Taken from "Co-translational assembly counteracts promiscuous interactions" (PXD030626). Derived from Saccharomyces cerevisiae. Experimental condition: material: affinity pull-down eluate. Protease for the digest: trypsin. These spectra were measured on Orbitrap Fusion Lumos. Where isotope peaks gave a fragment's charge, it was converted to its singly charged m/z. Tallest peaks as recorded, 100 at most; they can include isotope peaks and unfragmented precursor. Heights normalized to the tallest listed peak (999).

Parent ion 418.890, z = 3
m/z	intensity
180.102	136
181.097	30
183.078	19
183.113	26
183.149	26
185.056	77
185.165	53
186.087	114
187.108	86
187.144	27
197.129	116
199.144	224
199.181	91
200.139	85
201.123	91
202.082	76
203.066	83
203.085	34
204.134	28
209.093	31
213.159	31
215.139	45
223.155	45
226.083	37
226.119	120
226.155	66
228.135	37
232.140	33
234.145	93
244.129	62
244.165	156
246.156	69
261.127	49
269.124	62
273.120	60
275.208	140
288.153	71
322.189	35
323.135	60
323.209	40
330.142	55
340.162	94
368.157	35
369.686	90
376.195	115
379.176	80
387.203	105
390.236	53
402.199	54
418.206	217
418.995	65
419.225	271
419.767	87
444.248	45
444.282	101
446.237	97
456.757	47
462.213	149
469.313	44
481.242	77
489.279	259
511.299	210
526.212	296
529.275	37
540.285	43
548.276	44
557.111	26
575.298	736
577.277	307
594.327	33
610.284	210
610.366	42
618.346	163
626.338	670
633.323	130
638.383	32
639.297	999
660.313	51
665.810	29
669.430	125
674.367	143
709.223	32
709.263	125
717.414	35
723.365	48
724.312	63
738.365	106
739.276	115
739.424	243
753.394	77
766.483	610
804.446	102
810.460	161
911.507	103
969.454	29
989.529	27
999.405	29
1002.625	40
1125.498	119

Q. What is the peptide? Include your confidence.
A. SANATAIHISNR [98%]

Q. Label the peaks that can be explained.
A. 273.120: b3, 376.195: y3, 489.279: y4, 540.285: y10-17(2+), 626.338: y5, 739.424: y6, 810.460: y7, 911.507: y8

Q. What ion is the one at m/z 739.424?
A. m/z 739.424 is labelled y6, which refers to the last 6 residues (IHISNR), charge 1+.

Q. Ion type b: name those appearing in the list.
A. b3.

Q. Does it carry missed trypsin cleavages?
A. Missed sites: 0.

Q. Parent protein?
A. Protein SIP5 (SIP5, P40210), residues 410 to 421.